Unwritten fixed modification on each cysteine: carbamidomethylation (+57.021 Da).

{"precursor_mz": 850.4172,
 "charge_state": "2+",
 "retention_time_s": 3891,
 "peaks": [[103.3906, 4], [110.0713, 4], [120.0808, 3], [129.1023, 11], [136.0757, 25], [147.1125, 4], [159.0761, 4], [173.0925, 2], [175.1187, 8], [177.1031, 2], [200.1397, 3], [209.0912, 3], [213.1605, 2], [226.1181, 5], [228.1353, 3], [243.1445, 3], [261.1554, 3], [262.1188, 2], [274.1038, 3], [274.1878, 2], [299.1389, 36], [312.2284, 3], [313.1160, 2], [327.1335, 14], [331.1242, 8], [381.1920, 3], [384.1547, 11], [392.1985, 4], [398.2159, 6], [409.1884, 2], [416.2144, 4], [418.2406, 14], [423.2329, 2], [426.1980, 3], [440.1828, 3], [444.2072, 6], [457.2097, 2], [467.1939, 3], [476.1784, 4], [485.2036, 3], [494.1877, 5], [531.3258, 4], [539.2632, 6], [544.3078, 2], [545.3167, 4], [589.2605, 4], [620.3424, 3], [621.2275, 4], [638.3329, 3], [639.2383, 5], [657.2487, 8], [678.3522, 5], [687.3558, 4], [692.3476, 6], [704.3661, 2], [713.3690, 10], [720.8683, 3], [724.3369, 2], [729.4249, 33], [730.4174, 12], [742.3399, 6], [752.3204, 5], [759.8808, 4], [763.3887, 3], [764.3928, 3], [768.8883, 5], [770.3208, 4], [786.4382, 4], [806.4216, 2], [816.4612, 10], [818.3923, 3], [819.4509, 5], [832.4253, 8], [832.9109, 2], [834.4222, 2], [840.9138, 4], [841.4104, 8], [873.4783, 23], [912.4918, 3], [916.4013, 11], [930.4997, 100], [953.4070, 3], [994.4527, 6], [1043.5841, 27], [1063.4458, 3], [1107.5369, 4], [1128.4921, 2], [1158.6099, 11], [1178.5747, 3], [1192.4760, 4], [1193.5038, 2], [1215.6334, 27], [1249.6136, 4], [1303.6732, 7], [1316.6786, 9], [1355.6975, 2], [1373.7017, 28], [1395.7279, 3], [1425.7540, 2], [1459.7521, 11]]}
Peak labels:
* 175.12 = y1
* 274.19 = y2
* 418.24 = y4
* 531.33 = y5
* 729.42 = y7
* 816.46 = y8
* 873.48 = y9
* 930.50 = y10
* 1043.58 = y11
* 1158.61 = y12
* 1215.63 = y13
* 1316.68 = y14
* 1373.70 = y15
* 687.36 = y15(2+)
* 768.89 = y16(2+)
* 327.13 = b2
* 384.15 = b3
* 485.20 = b4
* 657.25 = b6
* 912.49 = y10-H2O
* 1355.70 = y15-H2O
* 678.35 = y15-H2O(2+)
* 759.88 = y16-H2O(2+)
* 467.19 = b4-H2O
* 639.24 = b6-H2O
* 752.32 = b7-H2O
* 953.41 = b10-H2O
* 299.14 = a2
* 457.21 = a4
* 841.41 = p-H2O(2+)
* 159.08 = int(GT)
* 228.14 = int(IGG)
* 274.10 = int(TGD)
* 331.12 = int(GTGD)
* 136.08 = Y immonium
Best candidate: YYGTGDIGGSPTIGSVR (0.90); or YYGTGDIGGSPTLGSVR (0.10)
These differ only by I and L, which have the same mass.
Error: -0.9 ppm; Intensity explained: 63%; Bonds covered: 14 of 16

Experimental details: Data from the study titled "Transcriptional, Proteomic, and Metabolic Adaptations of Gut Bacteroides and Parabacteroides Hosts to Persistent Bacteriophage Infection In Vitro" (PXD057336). Proteins were proteolysed with trypsin. Run on Orbitrap Exploris 480, fragmented with HCD.